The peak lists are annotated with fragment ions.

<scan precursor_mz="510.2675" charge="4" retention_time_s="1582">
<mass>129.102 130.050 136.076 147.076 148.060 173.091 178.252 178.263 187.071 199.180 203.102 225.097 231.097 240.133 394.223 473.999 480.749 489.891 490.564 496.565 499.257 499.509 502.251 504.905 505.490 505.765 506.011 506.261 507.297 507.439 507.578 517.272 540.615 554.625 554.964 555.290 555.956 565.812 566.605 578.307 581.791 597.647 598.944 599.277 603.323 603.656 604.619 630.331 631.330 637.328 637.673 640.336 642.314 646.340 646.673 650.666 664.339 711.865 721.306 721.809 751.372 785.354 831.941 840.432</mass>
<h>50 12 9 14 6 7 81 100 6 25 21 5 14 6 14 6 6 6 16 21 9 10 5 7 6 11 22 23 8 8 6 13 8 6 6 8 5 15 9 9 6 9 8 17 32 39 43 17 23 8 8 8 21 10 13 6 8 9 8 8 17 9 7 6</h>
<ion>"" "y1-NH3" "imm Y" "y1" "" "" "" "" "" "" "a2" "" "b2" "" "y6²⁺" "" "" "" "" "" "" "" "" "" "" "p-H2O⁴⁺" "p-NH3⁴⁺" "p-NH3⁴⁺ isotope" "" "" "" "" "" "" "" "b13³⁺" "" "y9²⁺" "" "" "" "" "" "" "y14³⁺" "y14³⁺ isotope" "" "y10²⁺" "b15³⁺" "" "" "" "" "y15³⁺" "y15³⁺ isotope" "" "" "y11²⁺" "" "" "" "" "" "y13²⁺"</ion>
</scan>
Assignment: TEKEKYEITEQRKIDQ
Reliability: 99%
Mods: none | Chemical formula: C87H144N24O32 | Monoisotopic mass: 2037.0378 Da | Mass error: +1.5 ppm | Explained intensity: 32% | Bond coverage: 9 of 15 | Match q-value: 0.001 | Observed mass: 2037.041 Da

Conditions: The specimen is from Homo sapiens. Recorded for this sample: material: brain tumor tissue; clinical group: medulloblastoma; extract: HLA class II immunoprecipitation (Tü39 and L243). The experiment did not involve protease digestion of the sample. Mass spectrometer: Orbitrap Fusion Lumos. Fragmentation method: HCD.